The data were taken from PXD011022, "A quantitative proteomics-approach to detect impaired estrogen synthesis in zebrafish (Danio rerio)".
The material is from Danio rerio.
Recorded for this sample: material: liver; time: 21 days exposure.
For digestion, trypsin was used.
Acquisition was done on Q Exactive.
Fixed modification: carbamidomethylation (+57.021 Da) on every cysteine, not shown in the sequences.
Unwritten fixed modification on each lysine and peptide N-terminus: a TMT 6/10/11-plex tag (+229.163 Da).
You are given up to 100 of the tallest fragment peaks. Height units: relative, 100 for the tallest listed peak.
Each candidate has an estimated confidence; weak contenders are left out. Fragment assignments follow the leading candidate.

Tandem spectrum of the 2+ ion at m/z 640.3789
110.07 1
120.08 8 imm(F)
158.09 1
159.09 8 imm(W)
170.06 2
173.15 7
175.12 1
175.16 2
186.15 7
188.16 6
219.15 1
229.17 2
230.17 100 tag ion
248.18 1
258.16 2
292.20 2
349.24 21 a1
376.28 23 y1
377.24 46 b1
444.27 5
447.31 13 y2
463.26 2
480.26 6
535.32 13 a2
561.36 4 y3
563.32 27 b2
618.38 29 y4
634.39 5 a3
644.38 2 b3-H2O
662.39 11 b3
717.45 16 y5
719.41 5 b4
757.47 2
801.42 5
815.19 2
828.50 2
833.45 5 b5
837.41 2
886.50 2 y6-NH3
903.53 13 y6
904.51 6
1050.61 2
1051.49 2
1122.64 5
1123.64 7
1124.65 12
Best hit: FWVGNAK
Conf.: confident
Molecular formula: C56[13C]8H96N12[15N]2O13 | Backbone bonds with an ion: 6 of 6 | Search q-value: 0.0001